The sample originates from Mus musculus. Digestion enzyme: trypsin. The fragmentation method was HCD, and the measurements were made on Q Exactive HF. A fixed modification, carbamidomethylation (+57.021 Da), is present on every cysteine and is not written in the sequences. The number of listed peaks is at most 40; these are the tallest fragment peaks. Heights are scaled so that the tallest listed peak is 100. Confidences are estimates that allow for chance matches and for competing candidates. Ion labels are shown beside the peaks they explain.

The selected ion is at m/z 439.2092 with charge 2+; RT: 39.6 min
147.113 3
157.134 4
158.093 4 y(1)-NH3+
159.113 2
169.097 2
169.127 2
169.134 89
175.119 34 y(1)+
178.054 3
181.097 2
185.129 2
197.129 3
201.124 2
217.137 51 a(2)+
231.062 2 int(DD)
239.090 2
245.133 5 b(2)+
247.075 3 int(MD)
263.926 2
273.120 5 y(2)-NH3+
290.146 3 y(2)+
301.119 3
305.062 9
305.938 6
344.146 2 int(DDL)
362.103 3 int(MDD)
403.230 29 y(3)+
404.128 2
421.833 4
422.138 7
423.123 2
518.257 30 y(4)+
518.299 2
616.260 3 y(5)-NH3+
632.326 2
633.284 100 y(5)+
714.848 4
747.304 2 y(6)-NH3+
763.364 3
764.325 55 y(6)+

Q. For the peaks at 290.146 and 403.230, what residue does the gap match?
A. The residue matching the gap of 113.084 is leucine or isoleucine (L/I), residue mass 113.084.

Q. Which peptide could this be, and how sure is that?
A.
1. LMDDLDR | almost certain, 99%

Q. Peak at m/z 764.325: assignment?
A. It is y(6)+ at m/z 764.325: the last 6 residues (MDDLDR), charge 1+.